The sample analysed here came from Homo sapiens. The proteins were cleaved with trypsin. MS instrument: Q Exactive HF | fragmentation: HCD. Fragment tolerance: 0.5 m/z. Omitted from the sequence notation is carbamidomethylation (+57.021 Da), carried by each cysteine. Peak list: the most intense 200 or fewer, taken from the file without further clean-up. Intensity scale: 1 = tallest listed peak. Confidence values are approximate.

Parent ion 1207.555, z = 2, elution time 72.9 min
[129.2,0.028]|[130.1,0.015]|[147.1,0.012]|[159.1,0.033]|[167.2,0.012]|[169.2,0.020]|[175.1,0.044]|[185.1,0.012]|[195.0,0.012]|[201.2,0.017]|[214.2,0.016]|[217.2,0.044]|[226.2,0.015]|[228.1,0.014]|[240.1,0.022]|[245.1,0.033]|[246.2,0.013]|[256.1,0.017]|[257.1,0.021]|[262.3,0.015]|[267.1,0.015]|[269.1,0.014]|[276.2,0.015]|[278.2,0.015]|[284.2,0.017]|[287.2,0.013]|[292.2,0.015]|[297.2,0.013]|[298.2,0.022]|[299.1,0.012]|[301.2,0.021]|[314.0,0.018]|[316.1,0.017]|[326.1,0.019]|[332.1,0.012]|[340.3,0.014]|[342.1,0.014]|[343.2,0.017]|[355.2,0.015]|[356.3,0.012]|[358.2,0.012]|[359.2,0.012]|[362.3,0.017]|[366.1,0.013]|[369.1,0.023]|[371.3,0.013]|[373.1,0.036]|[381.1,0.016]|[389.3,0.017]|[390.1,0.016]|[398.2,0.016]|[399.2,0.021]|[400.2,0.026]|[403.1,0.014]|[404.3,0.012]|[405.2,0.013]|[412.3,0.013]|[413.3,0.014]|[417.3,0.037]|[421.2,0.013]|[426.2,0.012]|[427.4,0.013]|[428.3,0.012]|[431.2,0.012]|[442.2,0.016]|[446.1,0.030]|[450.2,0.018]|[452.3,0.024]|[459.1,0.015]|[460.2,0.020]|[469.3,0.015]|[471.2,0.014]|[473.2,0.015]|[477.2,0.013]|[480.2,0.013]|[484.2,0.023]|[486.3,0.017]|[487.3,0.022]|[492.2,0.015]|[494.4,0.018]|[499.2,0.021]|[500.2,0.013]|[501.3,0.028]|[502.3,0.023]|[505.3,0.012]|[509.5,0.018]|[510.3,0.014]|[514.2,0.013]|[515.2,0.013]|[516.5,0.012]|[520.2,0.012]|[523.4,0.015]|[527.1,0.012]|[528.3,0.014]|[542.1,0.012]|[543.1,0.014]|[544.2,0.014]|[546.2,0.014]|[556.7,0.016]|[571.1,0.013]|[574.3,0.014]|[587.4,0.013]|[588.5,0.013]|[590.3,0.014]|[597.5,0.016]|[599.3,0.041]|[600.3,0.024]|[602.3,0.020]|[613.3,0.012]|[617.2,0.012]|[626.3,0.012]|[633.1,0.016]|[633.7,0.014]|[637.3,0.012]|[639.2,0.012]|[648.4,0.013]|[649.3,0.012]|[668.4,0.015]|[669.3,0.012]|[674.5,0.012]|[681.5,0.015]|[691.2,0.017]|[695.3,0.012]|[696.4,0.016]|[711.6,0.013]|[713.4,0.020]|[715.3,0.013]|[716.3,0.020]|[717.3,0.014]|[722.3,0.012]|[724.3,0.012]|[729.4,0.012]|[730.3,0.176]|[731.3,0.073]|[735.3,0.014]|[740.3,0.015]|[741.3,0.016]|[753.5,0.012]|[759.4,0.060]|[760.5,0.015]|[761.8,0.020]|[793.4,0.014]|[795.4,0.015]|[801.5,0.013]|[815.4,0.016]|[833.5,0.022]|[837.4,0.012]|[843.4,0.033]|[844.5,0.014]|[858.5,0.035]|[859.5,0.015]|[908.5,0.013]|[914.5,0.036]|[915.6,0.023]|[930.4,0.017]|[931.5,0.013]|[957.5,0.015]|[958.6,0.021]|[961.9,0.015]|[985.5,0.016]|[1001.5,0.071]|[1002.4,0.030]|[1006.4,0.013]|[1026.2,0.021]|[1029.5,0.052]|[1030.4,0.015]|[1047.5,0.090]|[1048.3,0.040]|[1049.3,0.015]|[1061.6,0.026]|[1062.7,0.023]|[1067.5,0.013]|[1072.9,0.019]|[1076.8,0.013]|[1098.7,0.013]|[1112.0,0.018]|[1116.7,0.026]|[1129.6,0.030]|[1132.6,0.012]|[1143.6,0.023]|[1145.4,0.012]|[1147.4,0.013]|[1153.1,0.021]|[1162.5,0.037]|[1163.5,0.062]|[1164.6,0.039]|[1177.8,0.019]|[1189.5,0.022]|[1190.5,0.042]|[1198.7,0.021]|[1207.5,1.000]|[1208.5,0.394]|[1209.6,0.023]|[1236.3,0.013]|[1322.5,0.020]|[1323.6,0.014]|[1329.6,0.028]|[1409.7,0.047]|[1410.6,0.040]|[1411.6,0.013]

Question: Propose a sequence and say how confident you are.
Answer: SSGSWPFQQSCTFALPSELER, probability 0.99

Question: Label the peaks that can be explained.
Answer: 417.3 [y3], 546.2 [y4], 730.3 [y6], 843.4 [y7], 914.5 [y8], 1061.6 [y9], 1409.7 [y12], 505.3 [b5], 602.3 [b6], 287.2 [y2-NH3], 399.2 [y3-H2O], 400.2 [y3-NH3], 528.3 [y4-H2O], 713.4 [y6-NH3], 214.2 [b3-H2O], 301.2 [b4-H2O], 487.3 [b5-H2O], 147.1 [a2], 477.2 [a5], 1198.7 [prec-H2O^2], 159.1 [imm W], 844.5 [y7+i], 915.6 [y8+i], 1410.6 [y12+i]

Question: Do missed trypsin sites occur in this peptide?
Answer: It has none.